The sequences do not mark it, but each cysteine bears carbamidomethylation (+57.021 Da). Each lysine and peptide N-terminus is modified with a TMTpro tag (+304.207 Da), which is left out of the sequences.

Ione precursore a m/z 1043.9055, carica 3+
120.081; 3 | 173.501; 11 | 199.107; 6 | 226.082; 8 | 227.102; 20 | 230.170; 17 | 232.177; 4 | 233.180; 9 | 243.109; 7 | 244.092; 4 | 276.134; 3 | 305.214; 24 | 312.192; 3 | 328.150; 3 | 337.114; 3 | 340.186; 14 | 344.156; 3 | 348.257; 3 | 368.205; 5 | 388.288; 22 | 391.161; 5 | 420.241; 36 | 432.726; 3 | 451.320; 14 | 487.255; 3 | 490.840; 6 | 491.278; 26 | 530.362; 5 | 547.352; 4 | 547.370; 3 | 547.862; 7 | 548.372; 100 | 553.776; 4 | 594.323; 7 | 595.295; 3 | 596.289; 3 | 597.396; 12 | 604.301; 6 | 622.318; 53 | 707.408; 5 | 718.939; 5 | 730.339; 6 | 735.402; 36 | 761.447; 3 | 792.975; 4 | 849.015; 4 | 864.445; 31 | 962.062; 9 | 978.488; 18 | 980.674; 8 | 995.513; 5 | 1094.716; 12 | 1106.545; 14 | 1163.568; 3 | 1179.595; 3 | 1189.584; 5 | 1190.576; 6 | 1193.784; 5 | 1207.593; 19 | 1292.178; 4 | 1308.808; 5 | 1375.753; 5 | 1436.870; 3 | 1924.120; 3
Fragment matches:
548.372 y2
622.318 b3
420.241 b1
735.402 b4
864.445 b5
491.278 b2
305.214 intact tag
227.102 internal PE
1207.593 b8
978.488 b6
1106.545 b7
451.320 y1
340.186 internal PEL
597.396 y5²⁺
1094.716 y4
962.062 y11²⁺
980.674 y3
226.082 internal EN-H2O
594.323 a3
547.862 y4²⁺
243.109 internal NQ
199.107 internal TP
490.840 y3²⁺
730.339 internal PELFQD
1190.576 b8-NH3
707.408 a4
1189.584 b8-H2O
1308.808 y6
391.161 internal FQD
1193.784 y5
530.362 y2-H2O
718.939 y7²⁺
547.352 internal NK
849.015 y9²⁺
244.092 internal EN
487.255 internal PELF
761.447 internal DVNK
328.150 internal TPE
120.081 imm(F)
1436.870 y7
344.156 internal NQT
276.134 internal FQ
1179.595 a8
Putative peptide: DAMLENQTPELFQDVNKPK (confidence 0.99)
Bond coverage: 16 of 18; Protein: Fatty acid synthase (Fasn, P12785); Protein positions: 1971-1989; Neutral mass: 3128.695 Da; Residues the ladder does not order: P9-E10, L11-F12

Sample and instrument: Biological source: Rattus norvegicus. Conditions of this sample: material: whole brain. Peptides were produced with trypsin as the protease. MS instrument: Orbitrap Fusion | fragmentation: HCD.